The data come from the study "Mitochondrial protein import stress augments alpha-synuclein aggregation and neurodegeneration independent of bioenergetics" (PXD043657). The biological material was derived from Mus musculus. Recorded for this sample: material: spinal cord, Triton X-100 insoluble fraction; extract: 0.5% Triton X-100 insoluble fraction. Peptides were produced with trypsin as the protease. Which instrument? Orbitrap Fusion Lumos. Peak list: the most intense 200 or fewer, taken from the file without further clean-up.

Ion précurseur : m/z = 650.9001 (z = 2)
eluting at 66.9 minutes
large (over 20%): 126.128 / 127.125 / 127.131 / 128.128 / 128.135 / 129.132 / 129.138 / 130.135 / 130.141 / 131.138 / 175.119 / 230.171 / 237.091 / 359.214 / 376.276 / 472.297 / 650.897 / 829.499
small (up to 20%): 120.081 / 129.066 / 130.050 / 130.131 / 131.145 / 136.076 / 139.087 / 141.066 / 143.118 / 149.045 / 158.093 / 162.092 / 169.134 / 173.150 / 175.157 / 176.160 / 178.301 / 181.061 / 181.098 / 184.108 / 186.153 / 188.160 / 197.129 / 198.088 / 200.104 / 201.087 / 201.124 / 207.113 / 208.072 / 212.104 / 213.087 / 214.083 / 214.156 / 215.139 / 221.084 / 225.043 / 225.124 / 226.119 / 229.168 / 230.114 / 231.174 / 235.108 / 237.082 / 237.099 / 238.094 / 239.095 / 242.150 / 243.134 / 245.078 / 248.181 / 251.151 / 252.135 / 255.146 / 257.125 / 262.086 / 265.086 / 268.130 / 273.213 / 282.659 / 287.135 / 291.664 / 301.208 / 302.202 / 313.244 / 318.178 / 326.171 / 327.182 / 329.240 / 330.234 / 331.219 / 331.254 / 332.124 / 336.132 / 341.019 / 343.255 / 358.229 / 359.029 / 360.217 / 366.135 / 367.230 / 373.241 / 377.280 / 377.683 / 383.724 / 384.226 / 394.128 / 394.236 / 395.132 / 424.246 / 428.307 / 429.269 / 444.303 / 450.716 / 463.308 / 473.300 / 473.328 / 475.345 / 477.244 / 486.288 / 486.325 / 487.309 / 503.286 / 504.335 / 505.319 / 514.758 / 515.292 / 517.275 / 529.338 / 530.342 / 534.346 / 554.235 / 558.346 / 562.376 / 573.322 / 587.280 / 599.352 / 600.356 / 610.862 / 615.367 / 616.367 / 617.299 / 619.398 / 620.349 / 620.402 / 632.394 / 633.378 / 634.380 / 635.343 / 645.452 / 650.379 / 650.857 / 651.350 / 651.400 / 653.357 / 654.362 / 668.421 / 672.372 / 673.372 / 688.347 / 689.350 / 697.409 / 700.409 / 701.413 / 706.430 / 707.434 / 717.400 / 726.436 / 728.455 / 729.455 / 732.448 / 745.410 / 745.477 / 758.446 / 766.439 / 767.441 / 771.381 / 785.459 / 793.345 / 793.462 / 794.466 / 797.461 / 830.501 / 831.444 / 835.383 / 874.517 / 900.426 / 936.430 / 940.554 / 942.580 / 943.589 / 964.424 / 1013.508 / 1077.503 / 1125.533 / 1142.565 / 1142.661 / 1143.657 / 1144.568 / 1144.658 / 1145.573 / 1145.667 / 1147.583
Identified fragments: {"376.276": "y1 +K[+229.1629]", "504.335": "y2 +Q", "633.378": "y3 +E", "732.448": "y4 +V", "829.499": "y5 +P", "942.580": "y6 +I", "359.214": "b1 +[+229.1629]-E", "472.297": "b2 +I", "668.421": "b4 +PV", "797.461": "b5 +E", "486.325": "y2-H2O", "487.309": "y2-NH3", "615.367": "y3-H2O", "331.219": "a1", "444.303": "a2", "650.897": "p++", "326.171": "int(PVE)", "230.171": "whole tag", "126.128": "reporter", "127.125": "reporter", "127.131": "reporter", "128.128": "reporter", "128.135": "reporter", "129.132": "reporter", "129.138": "reporter", "130.131": "reporter", "130.135": "reporter", "130.141": "reporter", "131.138": "reporter", "131.145": "reporter", "231.174": "whole tag isotope", "360.217": "b1 isotope", "377.280": "y1 isotope", "473.300": "b2 isotope", "616.367": "y3-H2O isotope", "634.380": "y3 isotope", "651.400": "p++ isotope", "830.501": "y5 isotope", "943.589": "y6 isotope"}
Ranking:
  [+229.1629]-EIPVEQK[+229.1629] (99%)
Mods: a TMT 6/10/11-plex tag on the N-terminus and a TMT 6/10/11-plex tag on K7; Chemical formula: C53[13C]8H103N11[15N]2O17; Theoretical neutral mass: 1299.7804 Da; Error: +4.0 ppm; Bonds covered: 6 of 6; Protein: Nucleolar RNA helicase 2 (Ddx21, Q9JIK5); Organism: Mus musculus